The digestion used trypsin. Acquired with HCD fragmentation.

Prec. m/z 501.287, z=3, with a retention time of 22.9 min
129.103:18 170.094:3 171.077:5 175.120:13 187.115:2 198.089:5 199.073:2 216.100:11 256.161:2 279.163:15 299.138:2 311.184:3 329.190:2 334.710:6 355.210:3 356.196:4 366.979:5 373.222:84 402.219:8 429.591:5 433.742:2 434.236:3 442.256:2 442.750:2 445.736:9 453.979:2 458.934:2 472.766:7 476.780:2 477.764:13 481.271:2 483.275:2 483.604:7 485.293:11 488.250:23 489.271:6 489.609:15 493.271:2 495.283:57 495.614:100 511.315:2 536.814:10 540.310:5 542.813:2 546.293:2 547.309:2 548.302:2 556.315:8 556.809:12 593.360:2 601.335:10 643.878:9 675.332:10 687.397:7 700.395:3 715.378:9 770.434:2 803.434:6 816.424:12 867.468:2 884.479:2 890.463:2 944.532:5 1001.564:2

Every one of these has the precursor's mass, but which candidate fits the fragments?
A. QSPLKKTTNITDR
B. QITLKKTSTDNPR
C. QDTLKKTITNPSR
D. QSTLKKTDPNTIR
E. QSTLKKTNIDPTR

E, i.e. QSTLKKTNIDPTR. Per candidate, the matched b and y ions number 4 for A, 2 for B, 2 for C, 10 for D and 14 for E.

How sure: 0.99
Interpreted peaks: y(1) at 175.120, y(3) at 373.222, y(3)^2 at 187.115, y(4) at 488.250, y(5) at 601.335, y(6) at 715.378, y(7) at 816.424, y(8) at 944.532, y(8)^2 at 472.766, y(9)^2 at 536.814, y(10)^2 at 593.360, y(11)^2 at 643.878, y(11)^3 at 429.591, y(12)^2 at 687.397, b(2) at 216.100, y(3)-H2O at 355.210, y(3)-NH3 at 356.196, b(2)-H2O at 198.089, b(2)-NH3 at 199.073, b(3)-H2O at 299.138, b(6)-H2O^2 at 334.710, b(8)-H2O^2 at 442.256, b(8)-NH3^2 at 442.750, b(10)-H2O^2 at 556.315, b(10)-NH3^2 at 556.809, precursor-H2O^3 at 495.283, precursor-NH3^3 at 495.614